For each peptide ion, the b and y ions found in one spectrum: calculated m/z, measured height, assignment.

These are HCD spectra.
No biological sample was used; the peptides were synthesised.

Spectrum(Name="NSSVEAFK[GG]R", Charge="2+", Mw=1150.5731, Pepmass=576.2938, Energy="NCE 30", ms2=[(175.119, 10, "y1"), (202.082, 25, "b2"), (289.114, 14, "b3"), (382.706, 1, "y5++"), (388.183, 2, "b4"), (417.257, 10, "y2"), (432.240, 4, "y6++"), (475.756, 2, "y7++"), (517.225, 2, "b5"), (519.272, 7, "y8++"), (564.325, 26, "y3"), (635.362, 48, "y4"), (764.405, 100, "y5"), (863.473, 42, "y6"), (950.505, 36, "y7"), (1037.537, 4, "y8")])

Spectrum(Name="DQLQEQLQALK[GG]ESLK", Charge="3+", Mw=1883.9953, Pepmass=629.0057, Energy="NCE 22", ms2=[(147.113, 3, "y1"), (244.093, 73, "b2"), (260.197, 1, "y2"), (347.229, 3, "y3"), (357.177, 19, "b3"), (416.250, 4, "y6++"), (451.769, 8, "y7++"), (476.271, 5, "y4"), (485.235, 6, "b4"), (515.798, 7, "y8++"), (572.340, 7, "y9++"), (614.278, 3, "b5"), (636.370, 8, "y10++"), (700.891, 28, "y11++"), (705.373, 1, "b11++"), (718.409, 8, "y5"), (742.337, 5, "b6"), (764.920, 53, "y12++"), (769.894, 1, "b12++"), (821.462, 100, "y13++"), (831.493, 6, "y6"), (855.421, 3, "b7"), (902.531, 9, "y7"), (983.479, 1, "b8"), (1030.589, 3, "y8"), (1054.516, 2, "b9")])

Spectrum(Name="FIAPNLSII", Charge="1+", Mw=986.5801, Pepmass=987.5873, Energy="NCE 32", ms2=[(245.186, 10, "y2"), (261.160, 72, "b2"), (332.197, 22, "b3"), (445.302, 8, "y4"), (543.293, 28, "b5"), (656.398, 100, "y6"), (727.435, 14, "y7"), (743.409, 20, "b7")])

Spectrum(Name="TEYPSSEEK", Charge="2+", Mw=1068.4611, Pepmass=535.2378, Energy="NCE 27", ms2=[(231.098, 92, "b2"), (276.155, 3, "y2"), (338.661, 11, "y6++"), (394.161, 15, "b3"), (420.193, 32, "y7++"), (492.230, 2, "y4"), (579.262, 7, "y5"), (676.315, 100, "y6"), (839.378, 85, "y7"), (968.421, 3, "y8")])

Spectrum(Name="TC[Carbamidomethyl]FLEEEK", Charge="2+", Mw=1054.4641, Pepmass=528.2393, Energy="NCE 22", ms2=[(147.113, 2, "y1"), (262.086, 49, "b2"), (276.155, 5, "y2"), (405.198, 3, "y3"), (409.154, 8, "b3"), (477.715, 17, "y7++"), (522.238, 3, "b4"), (534.241, 10, "y4"), (647.325, 20, "y5"), (651.281, 2, "b5"), (794.393, 100, "y6"), (954.424, 7, "y7")])